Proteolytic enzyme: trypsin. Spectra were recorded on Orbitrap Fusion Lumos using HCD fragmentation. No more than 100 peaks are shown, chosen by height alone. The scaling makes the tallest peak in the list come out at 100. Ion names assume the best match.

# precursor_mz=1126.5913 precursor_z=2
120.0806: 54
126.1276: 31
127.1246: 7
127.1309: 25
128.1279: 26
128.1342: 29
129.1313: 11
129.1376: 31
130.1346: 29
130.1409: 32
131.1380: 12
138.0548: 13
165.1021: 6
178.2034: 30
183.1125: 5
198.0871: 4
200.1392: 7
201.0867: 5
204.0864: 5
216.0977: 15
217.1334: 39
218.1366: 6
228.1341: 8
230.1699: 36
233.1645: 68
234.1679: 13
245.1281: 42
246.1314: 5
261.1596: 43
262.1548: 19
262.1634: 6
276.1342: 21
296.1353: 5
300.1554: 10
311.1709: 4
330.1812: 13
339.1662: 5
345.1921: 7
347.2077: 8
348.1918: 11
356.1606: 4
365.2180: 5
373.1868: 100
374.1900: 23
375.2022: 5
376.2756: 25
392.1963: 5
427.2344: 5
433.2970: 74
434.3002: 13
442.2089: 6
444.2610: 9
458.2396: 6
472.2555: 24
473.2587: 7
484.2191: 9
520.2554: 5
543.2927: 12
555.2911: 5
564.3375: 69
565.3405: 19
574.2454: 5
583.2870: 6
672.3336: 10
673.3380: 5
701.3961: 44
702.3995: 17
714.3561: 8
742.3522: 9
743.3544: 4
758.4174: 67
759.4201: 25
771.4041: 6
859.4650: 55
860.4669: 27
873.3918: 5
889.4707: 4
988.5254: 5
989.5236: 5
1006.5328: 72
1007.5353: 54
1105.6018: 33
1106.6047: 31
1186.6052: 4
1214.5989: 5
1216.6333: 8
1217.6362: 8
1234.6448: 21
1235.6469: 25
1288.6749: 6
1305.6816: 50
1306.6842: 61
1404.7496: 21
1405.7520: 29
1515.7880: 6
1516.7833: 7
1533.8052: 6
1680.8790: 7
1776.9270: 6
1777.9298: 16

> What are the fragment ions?
y1+ +K[+229.1629] (376.2756), y2+ +G (433.2970), y3+ +M (564.3375), y4+ +H (701.3961), y5+ +G (758.4174), y6+ +T (859.4650), y7+ +F (1006.5328), y8+ +V (1105.6018), y9+ +E (1234.6448), y10+ +A (1305.6816), y11+ +V (1404.7496), y14+ +PFQ (1776.9270), b2+ +FL (261.1596), b3+ +S (348.1918), y7-H2O+ (988.5254), y9-H2O+ (1216.6333), y12-NH3+ (1515.7880), b3-H2O+ (330.1812), b4-H2O+ (458.2396), b5-H2O+ (555.2911), a2+ (233.1645), internal-SQ-H2O (198.0871), internal-QV-CO (200.1392), internal-AE (201.0867), internal-SQ (216.0977), internal-PF-CO (217.1334), internal-QV (228.1341), internal-PF (245.1281), internal-FQ (276.1342), internal-TGH (296.1353), internal-VAE (300.1554), internal-QPF (373.1868), internal-FQV (375.2022), internal-PFQV (472.2555), internal-PFQVA (543.2927), internal-PFQVAE (672.3336), immonium F (120.0806), whole tag (230.1699), reporter (126.1276), reporter (127.1246), reporter (127.1309), reporter (128.1279), reporter (128.1342), reporter (129.1313), reporter (129.1376), reporter (130.1346), reporter (130.1409), reporter (131.1380), internal-PF-CO isotope (218.1366), a2+ isotope (234.1679), internal-PF isotope (246.1314), b2+ isotope (262.1634), internal-QPF isotope (374.1900), y2+ isotope (434.3002), internal-PFQV isotope (473.2587), y3+ isotope (565.3405), internal-PFQVAE isotope (673.3380), y4+ isotope (702.3995), y5+ isotope (759.4201), y6+ isotope (860.4669), y7-H2O+ isotope (989.5236), y7+ isotope (1007.5353), y8+ isotope (1106.6047), y9-H2O+ isotope (1217.6362), y9+ isotope (1235.6469), y10+ isotope (1306.6842), y11+ isotope (1405.7520), y12-NH3+ isotope (1516.7833)

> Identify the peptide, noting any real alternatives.
FLSQPFQVAEVFTGHMGK[+229.1629]
Probability: 99%
Other contenders: none